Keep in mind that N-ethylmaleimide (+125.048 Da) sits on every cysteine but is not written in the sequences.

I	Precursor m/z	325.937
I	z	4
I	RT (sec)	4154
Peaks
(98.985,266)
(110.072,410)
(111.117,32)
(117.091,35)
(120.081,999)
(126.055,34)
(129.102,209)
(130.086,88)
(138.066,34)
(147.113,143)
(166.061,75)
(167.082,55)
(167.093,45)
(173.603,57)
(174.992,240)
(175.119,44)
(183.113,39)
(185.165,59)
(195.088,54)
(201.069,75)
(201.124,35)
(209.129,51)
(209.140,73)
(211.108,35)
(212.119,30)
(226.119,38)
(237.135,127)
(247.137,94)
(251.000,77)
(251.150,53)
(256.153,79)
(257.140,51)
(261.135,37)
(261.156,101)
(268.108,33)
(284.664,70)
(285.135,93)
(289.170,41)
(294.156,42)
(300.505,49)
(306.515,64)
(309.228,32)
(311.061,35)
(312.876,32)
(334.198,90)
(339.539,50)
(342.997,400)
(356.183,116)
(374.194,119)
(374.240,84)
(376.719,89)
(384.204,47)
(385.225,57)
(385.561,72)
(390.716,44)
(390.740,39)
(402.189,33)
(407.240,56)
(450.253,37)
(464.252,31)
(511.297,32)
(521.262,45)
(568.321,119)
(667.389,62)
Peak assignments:
110.07 → Imm-H
120.08 → Imm-F
129.10 → y1-18
130.09 → y1-17
147.11 → y1
167.09 → internal-GH-28
195.09 → internal-GH
209.14 → internal-HV-28
212.12 → b5^3
237.14 → internal-HV
251.15 → internal-HI
256.15 → y4^2
257.14 → a2
261.14 → b4^2
261.16 → y2
284.66 → y5^2
285.14 → b2
289.17 → y10^4
294.16 → internal-VGH
306.52 → y8^3
334.20 → y6^2
339.54 → y9^3
374.19 → internal-HVH
374.24 → y3
384.20 → b3
385.23 → y10^3
385.56 → y10^3 M+1
390.74 → y7^2
407.24 → internal-HIVG
464.25 → b8^2
511.30 → y4
521.26 → b4
568.32 → y5
667.39 → y6
Peptide call: FHVHIVGHLNK
Reliability: 99%
Other candidates: none in contention
Modified residues: none
Calculated monoisotopic mass: 1299.7200 Da
Share of listed intensity explained: 62%
Bond coverage: 10 of 10
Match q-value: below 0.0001
Neutral mass: 1299.719 Da
Residues whose order the peaks leave open: none

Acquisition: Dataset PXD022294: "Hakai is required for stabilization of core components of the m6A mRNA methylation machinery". The sample originates from Drosophila melanogaster. Recorded for this sample: strain: S2R+; material: cells; genotype: control knockdown (lacZ dsRNA). Cleavage enzyme: trypsin. Spectra from Q Exactive Plus, fragmentation method HCD.